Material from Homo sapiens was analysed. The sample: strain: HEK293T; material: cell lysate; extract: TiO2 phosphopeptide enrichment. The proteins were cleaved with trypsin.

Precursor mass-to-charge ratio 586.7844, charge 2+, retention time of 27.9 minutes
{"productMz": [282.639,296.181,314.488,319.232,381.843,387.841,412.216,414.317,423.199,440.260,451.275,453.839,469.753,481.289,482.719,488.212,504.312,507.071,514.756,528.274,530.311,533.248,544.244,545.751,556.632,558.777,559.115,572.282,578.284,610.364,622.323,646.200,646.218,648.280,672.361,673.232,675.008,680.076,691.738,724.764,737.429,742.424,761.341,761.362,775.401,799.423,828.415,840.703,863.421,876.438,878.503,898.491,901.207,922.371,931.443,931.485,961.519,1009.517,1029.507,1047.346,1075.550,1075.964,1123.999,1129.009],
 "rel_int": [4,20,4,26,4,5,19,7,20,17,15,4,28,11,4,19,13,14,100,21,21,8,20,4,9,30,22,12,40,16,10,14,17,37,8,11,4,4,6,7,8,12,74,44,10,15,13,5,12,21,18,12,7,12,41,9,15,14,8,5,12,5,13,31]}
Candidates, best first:
- GSPGLLDPC(cam)EK 0.90
Modified residues: carbamidomethylation on C9; Chemical formula: C49H81N13O18S; Calculated mass: 1171.5543 Da; Mass error: -0.1 ppm; Share of listed intensity explained: 23%; Taxon: Homo sapiens; Neutral mass: 1171.554 Da; Order not shown by the fragments: G1-S2, G4-L5, L6-D7, P8-K11
Peak labels:
412.216 b5
514.756 y9^2
533.248 y4
622.323 b7-H2O
761.341 y6
931.443 y8